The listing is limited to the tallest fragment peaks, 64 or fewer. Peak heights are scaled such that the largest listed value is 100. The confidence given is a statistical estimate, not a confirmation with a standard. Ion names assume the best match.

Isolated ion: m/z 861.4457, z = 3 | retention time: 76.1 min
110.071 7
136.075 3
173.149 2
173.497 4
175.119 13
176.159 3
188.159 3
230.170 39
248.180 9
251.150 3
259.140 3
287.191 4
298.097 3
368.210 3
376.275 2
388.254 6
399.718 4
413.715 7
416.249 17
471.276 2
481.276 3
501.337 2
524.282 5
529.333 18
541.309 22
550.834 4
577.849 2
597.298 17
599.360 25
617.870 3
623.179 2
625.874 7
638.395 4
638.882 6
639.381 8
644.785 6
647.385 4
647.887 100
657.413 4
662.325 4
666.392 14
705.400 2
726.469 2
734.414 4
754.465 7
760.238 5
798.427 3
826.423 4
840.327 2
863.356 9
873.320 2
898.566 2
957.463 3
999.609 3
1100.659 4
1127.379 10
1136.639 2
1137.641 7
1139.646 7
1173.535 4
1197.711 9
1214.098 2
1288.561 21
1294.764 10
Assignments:
175.12,y1 +R
541.31,y5
898.57,y6 +K(+229.16)
999.61,y7 +T
1100.66,y8 +T
550.83,y8++
1197.71,y9 +P
599.36,y9++
1294.76,y10 +P
647.89,y10++
705.40,y11++ +D
416.25,b1 +(+229.16)-W
529.33,b2 +L
666.39,b3 +H
826.42,b4 +C(+57.02)
413.72,b4++
957.46,b5 +M
1173.54,b7 +TD
1288.56,b8 +D
644.79,b8++
524.28,y5-NH3
638.88,y10-H2O++
388.25,a1
501.34,a2
638.40,a3
798.43,a4
251.15,LH internal
298.10,HC(+57.02) internal
657.41,PTTK(+229.16) internal
754.47,PPTTK(+229.16) internal
110.07,Imm-H
230.17,tag ion
639.38,y10-H2O++ isotope
Peptide call: (+229.16)-WLHC(+57.02)MTDDPPTTK(+229.16)PPTAR
ID confidence: very strong
Elemental formula: C108[13C]8H182N28[15N]2O32S2
Theoretical neutral mass: 2581.3187 Da
Share of listed intensity explained: 73%
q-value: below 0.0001
Order taken from the database: T6-D7, P14-A17

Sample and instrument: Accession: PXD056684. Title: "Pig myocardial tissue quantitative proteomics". Material from Sus scrofa domesticus was analysed. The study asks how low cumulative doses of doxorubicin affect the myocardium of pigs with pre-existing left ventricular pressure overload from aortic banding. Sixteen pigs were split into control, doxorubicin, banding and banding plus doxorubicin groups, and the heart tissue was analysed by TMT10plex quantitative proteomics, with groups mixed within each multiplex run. Conditions of this sample: strain: Large White; material: myocardial tissue. The sample was digested using trypsin. Fragmentation by HCD; spectra measured on Orbitrap Fusion.